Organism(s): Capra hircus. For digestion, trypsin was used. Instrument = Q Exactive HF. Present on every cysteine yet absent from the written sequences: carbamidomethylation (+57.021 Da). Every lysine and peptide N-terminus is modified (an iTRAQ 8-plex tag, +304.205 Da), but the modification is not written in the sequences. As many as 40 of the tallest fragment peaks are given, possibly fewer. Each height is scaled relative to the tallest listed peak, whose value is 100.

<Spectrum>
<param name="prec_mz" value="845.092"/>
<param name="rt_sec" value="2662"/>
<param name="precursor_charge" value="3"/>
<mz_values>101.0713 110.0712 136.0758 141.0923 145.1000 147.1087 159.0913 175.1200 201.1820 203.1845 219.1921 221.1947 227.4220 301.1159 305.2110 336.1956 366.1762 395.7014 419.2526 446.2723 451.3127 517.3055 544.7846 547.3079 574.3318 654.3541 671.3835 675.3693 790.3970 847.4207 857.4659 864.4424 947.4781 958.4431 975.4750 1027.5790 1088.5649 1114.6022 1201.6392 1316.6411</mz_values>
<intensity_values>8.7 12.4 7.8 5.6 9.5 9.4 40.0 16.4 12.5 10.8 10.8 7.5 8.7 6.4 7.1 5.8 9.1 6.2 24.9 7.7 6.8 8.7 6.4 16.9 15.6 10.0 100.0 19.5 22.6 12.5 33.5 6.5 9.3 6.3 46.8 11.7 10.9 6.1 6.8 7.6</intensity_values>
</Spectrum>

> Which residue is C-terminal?
Arginine, R.

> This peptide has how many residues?
Peptide length = 21 residues.

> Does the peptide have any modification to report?
The answer is no.

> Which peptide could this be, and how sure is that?
NQQDGQLEDSSGLWPGAGTIR (prob. 99%)

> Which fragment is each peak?
immonium Q at 101.0713; immonium W at 159.0913; y1 at 175.1200; internal-QDG at 301.1159; intact tag at 305.2110; y7 2+ at 336.1956; b1 at 419.2526; y4 at 446.2723; y5 at 517.3055; b2 at 547.3079; y6 at 574.3318; y7-NH3 at 654.3541; y7 at 671.3835; b3 at 675.3693; b4 at 790.3970; b5 at 847.4207; y8 at 857.4659; b6-NH3 at 958.4431; b6 at 975.4750; y10 at 1027.5790; b7 at 1088.5649; y11 at 1114.6022; y12 at 1201.6392; y13 at 1316.6411

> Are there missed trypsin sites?
No missed sites.

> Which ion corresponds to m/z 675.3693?
Ion: b3. m/z: 675.3693. Corresponds to the first 3 residues (NQQ), charge 1+.

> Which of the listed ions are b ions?
b1, b2, b3, b4, b5, b6 and b7.